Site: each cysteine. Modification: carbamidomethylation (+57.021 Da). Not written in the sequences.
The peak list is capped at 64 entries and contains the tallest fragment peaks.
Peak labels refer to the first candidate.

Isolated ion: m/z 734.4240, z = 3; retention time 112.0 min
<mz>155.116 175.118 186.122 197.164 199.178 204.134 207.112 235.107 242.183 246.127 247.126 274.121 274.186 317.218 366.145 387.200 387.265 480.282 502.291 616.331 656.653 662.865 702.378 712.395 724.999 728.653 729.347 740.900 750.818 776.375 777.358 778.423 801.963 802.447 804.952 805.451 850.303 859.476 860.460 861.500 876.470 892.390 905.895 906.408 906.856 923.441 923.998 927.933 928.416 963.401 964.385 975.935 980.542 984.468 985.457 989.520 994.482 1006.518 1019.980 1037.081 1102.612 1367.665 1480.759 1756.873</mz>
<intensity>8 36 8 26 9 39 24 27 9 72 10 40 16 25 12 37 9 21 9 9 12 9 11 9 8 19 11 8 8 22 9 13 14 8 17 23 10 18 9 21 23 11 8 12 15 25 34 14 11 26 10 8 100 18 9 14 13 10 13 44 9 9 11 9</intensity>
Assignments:
m/z 204.134: y(2)+
m/z 317.218: y(3)+
m/z 480.282: y(4)+
m/z 801.963: y(14)++
m/z 859.476: y(15)++
m/z 923.998: y(16)++
m/z 616.331: y(16)+++
m/z 980.542: y(17)++
m/z 1037.081: y(18)++
m/z 242.183: b(2)+
m/z 804.952: b(14)++
m/z 861.500: b(15)++
m/z 186.122: y(2)-H2O+
m/z 989.520: y(9)-NH3+
m/z 805.451: b(14)++ 13C
First choice: KIIEDLVREVEVGQLYLGK
Assignment confidence: high
Mods: none; Calculated monoisotopic mass: 2200.2467 Da; Precursor error: +1.6 ppm; Matched intensity: 34%; Taxon: Bacillus atrophaeus; Measured neutral mass: 2200.250 Da; Order taken from the database: L6-Q14, G18-K19

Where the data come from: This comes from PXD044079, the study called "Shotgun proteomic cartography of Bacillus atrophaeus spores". This one is from Bacillus atrophaeus ATCC 9372. Recorded for this sample: strain: ATCC 9372; material: spores; extract: SDS-PAGE single band, trypsin digest. The digestion used trypsin. The mass spectrometer used for acquisition was Q Exactive HF.